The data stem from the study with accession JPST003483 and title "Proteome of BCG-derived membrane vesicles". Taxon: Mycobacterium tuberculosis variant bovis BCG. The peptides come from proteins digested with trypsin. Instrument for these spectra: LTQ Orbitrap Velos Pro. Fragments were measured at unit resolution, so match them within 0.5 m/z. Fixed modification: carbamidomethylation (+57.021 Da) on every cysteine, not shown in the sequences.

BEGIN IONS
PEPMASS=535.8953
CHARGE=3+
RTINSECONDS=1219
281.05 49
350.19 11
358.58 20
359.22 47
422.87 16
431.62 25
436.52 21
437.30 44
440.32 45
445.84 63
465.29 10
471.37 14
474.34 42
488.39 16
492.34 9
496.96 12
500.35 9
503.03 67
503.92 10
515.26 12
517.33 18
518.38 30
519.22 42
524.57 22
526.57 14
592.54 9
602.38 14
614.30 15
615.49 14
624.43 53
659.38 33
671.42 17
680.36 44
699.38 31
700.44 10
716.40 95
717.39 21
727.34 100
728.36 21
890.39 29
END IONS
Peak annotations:
- y3, 359.22
- y4, 488.39
- y5, 602.38
- y6, 659.38
- y7^2+, 358.58
- y8^2+, 440.32
- y9^2+, 496.96
- b6, 614.30
- b7, 727.34
- b8, 890.39
- b8^2+, 445.84
- b9^2+, 474.34
- b10^2+, 503.03
- b12^2+, 624.43
- b9-H2O^2+, 465.29
- y7 or b14^2+, 716.40
- b7 13C, 728.36
Candidate peptides:
- HCGSGDLYGGNEPSR - very high
Calculated monoisotopic mass: 1604.6638 Da
Error: +0.2 ppm
Matched intensity: 58%
Bonds covered: 7 of 14
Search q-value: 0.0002
Organism: Mycobacterium tuberculosis